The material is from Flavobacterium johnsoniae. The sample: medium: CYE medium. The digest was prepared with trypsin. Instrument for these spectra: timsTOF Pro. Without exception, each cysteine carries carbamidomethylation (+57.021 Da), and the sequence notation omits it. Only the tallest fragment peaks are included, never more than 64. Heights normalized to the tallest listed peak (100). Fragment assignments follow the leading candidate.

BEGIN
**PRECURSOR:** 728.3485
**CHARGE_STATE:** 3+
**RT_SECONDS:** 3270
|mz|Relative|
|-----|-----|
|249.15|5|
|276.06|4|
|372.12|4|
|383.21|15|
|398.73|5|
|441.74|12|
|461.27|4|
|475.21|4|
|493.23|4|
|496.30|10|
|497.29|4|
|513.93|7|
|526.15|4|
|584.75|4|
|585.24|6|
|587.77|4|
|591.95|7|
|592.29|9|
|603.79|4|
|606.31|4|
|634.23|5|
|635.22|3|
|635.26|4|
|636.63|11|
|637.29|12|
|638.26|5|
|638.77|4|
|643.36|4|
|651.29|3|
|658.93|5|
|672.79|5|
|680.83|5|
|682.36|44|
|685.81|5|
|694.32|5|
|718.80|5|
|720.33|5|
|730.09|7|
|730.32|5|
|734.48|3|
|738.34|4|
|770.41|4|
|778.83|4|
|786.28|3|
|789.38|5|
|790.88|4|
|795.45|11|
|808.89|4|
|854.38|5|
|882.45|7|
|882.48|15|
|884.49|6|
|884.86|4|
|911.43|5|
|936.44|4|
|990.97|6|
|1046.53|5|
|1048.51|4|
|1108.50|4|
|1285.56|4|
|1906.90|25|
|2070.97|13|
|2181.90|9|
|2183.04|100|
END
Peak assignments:
- p+, 2183.04
- y6+, 682.36
- y16+, 1906.90
- y8+, 882.48
- y3+, 383.21
- y8++, 441.74
- y7+, 795.45
- y4+, 496.30
- b11-H2O++, 685.81
- y13++, 789.38
- b16++, 936.44
- internal-YSLE, 493.23
- b5+, 606.31
- b10++, 651.29
Ranked matches: {"LYSLEKEDCYSIGEIAHR": "fairly high"}
Modified residues: only the fixed ones
Elemental formula: C95H147N25O32S
Precursor mass error: -5.9 ppm
Intensity explained: 49%
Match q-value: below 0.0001
Observed mass: 2182.024 Da